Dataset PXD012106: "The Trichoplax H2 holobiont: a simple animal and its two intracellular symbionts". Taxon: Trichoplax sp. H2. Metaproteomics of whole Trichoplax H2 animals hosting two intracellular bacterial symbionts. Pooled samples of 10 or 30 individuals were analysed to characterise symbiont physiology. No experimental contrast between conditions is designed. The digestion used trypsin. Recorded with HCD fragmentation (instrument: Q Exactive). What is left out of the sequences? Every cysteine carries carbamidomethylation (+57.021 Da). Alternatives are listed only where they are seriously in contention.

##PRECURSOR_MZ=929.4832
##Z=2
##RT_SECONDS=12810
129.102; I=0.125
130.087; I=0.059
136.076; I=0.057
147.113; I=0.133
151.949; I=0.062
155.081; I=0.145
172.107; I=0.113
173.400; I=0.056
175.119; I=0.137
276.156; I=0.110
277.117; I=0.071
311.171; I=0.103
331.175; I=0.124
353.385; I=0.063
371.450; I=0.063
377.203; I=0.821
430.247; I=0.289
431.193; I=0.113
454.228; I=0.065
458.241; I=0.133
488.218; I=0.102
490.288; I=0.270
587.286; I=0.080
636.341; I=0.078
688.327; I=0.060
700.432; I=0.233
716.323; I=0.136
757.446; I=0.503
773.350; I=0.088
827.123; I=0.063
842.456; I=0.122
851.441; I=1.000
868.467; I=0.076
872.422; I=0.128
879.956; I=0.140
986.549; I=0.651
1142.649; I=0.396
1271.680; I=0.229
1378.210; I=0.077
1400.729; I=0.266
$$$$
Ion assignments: 147.113 = y1 | 276.156 = y2 | 377.203 = y3 | 490.288 = y4 | 700.432 = y6 | 757.446 = y7 | 986.549 = y9 | 1142.649 = y11 | 1271.680 = y12 | 636.341 = y12^2 | 1400.729 = y13 | 851.441 = y16^2 | 879.956 = y17^2 | 311.171 = b4 | 458.241 = b5 | 587.286 = b6 | 716.323 = b7 | 773.350 = b8 | 872.422 = b9 | 130.087 = y1-NH3 | 868.467 = y8-NH3 | 129.102 = a2 | 430.247 = a5 | 688.327 = a7 | 155.081 = internal GP | 277.117 = internal FE | 431.193 = internal PGFE
Possible peptides:
1) VGPGFEEGVTQGPLITEK, confident, 99%
Mods: none
Chemical formula: C83H132N20O28
Share of listed intensity explained: 85%
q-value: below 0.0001
From protein: Succinate-semialdehyde dehydrogenase (TRIADDRAFT_63836, B3RUT6)
Position in protein: 332-349